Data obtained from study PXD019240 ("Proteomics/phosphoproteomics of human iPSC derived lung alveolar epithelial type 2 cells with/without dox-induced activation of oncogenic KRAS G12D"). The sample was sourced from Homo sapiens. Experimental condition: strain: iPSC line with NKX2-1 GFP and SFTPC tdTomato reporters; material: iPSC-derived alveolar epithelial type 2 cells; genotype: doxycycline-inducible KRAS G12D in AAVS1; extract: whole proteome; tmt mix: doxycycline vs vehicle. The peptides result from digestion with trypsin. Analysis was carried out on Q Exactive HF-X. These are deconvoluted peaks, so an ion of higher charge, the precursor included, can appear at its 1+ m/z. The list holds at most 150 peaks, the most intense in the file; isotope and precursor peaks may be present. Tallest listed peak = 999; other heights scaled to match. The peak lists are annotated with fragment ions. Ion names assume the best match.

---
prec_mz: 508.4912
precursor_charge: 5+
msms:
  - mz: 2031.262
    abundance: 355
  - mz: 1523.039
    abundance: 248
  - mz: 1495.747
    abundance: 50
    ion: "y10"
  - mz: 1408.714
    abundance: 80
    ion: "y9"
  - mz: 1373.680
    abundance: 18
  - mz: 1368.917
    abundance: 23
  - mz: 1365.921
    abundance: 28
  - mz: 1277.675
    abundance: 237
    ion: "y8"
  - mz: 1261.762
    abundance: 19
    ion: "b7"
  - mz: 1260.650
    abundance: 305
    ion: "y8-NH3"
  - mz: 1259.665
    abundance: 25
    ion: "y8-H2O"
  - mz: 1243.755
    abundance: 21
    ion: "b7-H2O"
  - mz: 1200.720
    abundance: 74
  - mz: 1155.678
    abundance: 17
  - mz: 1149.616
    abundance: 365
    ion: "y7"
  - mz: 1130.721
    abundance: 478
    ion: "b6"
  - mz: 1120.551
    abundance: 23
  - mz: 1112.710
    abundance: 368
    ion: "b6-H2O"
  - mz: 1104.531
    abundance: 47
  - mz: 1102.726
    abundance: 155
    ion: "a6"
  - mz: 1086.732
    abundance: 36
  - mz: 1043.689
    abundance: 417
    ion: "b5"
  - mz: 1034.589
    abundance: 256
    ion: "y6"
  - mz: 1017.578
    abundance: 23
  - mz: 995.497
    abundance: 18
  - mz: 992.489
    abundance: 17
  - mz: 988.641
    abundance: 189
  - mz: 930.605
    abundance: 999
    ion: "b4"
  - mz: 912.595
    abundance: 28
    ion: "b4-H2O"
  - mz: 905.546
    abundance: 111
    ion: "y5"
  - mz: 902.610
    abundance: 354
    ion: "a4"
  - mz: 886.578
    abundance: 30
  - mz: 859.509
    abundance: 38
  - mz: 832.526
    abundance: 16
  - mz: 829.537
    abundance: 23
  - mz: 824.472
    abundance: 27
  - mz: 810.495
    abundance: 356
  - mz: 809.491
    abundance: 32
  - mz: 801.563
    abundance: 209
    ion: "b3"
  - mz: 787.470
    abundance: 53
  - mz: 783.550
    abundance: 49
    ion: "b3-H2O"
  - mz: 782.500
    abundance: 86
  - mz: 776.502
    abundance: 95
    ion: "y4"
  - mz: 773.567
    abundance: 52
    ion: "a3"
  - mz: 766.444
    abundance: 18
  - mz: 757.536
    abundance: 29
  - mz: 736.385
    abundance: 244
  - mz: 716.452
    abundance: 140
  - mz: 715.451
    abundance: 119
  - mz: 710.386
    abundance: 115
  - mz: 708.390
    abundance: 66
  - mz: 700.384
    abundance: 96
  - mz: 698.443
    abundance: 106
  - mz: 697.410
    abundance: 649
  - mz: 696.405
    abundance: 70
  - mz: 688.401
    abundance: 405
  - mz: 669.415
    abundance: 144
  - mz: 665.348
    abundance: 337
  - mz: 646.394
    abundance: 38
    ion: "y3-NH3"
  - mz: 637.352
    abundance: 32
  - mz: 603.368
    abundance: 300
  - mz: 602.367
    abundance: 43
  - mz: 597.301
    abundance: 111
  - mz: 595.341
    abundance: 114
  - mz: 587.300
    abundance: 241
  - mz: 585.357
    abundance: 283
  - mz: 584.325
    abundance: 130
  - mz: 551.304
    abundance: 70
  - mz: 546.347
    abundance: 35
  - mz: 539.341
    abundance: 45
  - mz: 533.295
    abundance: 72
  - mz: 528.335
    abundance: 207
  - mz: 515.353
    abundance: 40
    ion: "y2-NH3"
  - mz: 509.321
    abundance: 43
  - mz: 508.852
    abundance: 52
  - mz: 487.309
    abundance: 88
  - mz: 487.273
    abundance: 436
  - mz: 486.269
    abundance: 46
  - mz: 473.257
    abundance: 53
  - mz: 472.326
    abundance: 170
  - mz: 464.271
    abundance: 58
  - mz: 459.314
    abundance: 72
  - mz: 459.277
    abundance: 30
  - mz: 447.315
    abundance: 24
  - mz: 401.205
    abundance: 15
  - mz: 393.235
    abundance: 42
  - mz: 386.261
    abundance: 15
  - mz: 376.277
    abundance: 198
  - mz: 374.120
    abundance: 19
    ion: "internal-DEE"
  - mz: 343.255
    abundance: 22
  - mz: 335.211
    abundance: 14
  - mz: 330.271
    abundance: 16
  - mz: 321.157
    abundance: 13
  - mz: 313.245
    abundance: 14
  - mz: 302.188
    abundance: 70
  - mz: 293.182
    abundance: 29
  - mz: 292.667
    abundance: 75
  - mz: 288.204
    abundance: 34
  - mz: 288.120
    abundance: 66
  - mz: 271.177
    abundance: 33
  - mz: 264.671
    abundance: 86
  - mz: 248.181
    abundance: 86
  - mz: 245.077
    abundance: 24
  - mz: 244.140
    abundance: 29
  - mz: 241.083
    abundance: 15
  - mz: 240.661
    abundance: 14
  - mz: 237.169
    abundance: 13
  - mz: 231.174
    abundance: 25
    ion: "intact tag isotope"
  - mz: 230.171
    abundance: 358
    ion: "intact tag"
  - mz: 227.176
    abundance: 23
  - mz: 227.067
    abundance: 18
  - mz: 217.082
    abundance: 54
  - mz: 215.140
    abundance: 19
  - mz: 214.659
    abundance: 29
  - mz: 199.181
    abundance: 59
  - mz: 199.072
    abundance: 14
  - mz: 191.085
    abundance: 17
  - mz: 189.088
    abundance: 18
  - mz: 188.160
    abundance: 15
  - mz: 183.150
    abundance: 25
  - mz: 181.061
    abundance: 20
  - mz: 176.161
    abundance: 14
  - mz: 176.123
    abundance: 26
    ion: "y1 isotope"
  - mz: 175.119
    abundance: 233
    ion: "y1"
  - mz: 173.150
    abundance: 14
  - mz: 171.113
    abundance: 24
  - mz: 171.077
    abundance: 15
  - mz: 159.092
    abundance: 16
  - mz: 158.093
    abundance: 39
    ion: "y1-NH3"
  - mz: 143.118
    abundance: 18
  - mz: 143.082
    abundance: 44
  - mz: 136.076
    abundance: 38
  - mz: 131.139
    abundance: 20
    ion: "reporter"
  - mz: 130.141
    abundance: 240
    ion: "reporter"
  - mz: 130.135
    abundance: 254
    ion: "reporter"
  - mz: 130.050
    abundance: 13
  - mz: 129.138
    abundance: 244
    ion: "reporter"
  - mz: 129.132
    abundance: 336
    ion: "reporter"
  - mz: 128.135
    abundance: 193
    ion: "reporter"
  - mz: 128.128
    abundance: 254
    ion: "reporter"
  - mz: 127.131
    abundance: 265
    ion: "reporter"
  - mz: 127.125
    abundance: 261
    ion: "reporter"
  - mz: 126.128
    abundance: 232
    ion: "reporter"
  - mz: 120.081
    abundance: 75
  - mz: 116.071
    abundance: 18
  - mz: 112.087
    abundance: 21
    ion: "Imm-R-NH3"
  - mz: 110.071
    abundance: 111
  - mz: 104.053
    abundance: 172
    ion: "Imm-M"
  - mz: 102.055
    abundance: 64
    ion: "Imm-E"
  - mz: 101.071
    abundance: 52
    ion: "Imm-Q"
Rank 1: [TMT6plex]-K[TMT6plex]LTELSMQDEELMK[TMT6plex]R [confident, 99%]
Modified residues: a TMT 6/10/11-plex tag on the N-terminus, a TMT 6/10/11-plex tag on K1 and a TMT 6/10/11-plex tag on K14 | Elemental formula: C101[13C]12H195N24[15N]3O33S2 | Monoisotopic mass: 2537.4166 Da | Error: +1.2 ppm | Matched intensity: 48% | Backbone bonds with an ion: 10 of 14 | Neutral mass: 2537.420 Da | Order not fixed by the main ion series: K1-T3, L12-K14